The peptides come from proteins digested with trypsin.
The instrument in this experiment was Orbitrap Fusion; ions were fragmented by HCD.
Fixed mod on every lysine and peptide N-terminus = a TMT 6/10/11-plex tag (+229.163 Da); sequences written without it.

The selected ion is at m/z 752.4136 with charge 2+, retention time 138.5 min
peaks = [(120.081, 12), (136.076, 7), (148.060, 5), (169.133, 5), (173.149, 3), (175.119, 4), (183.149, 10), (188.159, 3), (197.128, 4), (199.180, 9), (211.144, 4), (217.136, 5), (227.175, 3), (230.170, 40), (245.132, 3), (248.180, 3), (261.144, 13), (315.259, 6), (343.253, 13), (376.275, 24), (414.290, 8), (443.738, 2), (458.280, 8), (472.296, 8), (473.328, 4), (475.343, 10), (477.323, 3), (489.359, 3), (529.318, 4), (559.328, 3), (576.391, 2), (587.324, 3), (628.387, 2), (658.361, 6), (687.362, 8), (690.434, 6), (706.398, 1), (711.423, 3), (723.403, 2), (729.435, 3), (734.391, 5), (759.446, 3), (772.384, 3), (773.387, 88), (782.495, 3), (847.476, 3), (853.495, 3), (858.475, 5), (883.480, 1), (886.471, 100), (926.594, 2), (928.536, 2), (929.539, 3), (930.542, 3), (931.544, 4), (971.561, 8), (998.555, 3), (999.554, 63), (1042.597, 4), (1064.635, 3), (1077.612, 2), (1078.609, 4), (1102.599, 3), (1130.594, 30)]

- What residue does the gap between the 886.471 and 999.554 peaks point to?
  The separation is 113.083, consistent with leucine or isoleucine (L/I) at residue mass 113.084.

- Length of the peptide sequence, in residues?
  The peptide has 11 residues.

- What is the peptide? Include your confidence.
  LEGEDLIMIIE (prob. 99%)

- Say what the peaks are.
  y1 at 148.060 | LI-CO internal at 199.180 | IM-CO internal at 217.136 | LI internal at 227.175 | cleaved tag at 230.170 | IM internal at 245.132 | y2 at 261.144 | a1 at 315.259 | b1 at 343.253 | b2 at 472.296 | b3 at 529.318 | b4 at 658.361 | b5 at 773.387 | a6 at 858.475 | b6 at 886.471 | a7 at 971.561 | b7 at 999.554 | a8 at 1102.599 | b8 at 1130.594

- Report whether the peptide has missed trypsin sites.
  None were missed.